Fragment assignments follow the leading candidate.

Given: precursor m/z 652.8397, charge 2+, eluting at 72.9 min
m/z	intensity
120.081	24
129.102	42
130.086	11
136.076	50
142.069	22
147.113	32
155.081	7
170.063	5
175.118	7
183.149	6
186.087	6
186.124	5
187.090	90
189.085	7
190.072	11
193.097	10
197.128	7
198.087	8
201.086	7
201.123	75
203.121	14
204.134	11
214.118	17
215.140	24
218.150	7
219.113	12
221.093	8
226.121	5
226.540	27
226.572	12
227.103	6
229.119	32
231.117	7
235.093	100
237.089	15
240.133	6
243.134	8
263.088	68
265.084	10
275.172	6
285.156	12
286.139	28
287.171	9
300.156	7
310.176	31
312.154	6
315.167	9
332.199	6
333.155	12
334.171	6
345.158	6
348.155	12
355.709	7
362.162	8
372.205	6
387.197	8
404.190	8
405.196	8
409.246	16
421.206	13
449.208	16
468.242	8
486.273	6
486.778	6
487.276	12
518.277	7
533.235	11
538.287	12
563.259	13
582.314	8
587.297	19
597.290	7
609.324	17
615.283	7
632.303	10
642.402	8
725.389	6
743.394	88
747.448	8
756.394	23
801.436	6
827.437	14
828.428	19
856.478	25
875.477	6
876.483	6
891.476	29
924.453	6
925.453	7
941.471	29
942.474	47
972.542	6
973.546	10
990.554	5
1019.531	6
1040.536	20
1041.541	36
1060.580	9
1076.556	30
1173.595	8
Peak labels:
y_1-18	129.102
y_1-17	130.086
Imm-Y	136.076
y_1	147.113
a_2	201.123
b_2	229.119
b_3	286.139
y_6-17^2+	315.167
y_7^2+	372.205
y_3	405.196
a_4	421.206
b_4	449.208
internal PGALE	468.242
y_4	518.277
internal PGALEE	597.290
y_7-18	725.389
y_7	743.394
y_8	856.478
y_9	1019.531
y_10	1076.556
Putative peptide: DIGYLPGALEEK [0.99]
Modifications: none | Calculated monoisotopic mass: 1303.6660 Da | Precursor error: -0.9 ppm | Intensity explained: 30% | Cleavages seen: 7 of 11 | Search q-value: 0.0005 | Protein match: PhoH family protein (Ferpe_1045, H9UCA9) | Location: 270-281 | Species: Fervidobacterium pennivorans | Measured neutral mass: 1303.665 Da
Apparently also in the isolation window: MMVNAFAEVYK/2 at m/z 651.81, with b_2 263.088, y_2 310.176, y_3 409.246, y_4 538.287, y_5 609.324, y_6 756.394, y_8 941.471, y_9 1040.536

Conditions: The sample material stems from Fervidobacterium pennivorans DSM 9078. Experimental condition: strain: DSM 9078; genome: CP003260. Proteolytic enzyme: trypsin. The peptides were measured on Orbitrap Exploris 480.